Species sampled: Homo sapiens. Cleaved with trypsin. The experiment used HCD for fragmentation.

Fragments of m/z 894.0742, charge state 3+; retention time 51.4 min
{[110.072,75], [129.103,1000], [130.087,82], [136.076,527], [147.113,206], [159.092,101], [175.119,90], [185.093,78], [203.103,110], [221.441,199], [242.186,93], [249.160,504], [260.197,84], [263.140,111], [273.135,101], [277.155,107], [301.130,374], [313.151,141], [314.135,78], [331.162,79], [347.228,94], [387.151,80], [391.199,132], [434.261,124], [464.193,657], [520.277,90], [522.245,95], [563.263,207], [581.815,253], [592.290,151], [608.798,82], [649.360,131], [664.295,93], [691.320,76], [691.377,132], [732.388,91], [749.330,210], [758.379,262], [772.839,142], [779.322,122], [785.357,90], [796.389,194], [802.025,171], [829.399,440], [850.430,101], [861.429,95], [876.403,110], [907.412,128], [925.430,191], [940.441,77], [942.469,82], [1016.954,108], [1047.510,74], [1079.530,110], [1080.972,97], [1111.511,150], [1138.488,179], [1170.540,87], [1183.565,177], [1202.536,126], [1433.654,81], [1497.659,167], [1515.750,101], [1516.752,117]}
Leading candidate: YLKDESGFKDPSSDWEM(ox)SQSSIK
Probability correct: 0.99
Alternatives: n/a
Mods: oxidation on M17 | Error: -0.1 ppm | Intensity explained: 54% | Organism: Homo sapiens | Neutral mass: 2679.201 Da | Residues the ladder does not order: Y1-L2, E5-F8, K9-D10, P11-D14, M17-Q19
Ion assignments:
mz,ion
129.10,y1-H2O
136.08,Imm-Y
249.16,a2
749.33,y13^2+
147.11,y1
796.39,y7
925.43,y8
1138.49,y20^2+
1183.57,b10
802.03,y21^3+
1497.66,y13
592.29,b10^2+
1111.51,y9
391.20,int(FKD)
907.41,y8-H2O
1202.54,y21^2+
434.26,y4
277.16,b2
159.09,Imm-W
1080.97,y19^2+
861.43,y8-CH4SO
347.23,y3
242.19,y2-H2O
732.39,y7-CH4SO
520.28,b4
785.36,b14^2+
1170.54,y21-CH4SO^2+
260.20,y2
130.09,y1-NH3
1433.65,y13-CH4SO
387.15,int(DPSS)
940.44,b8
1047.51,y9-CH4SO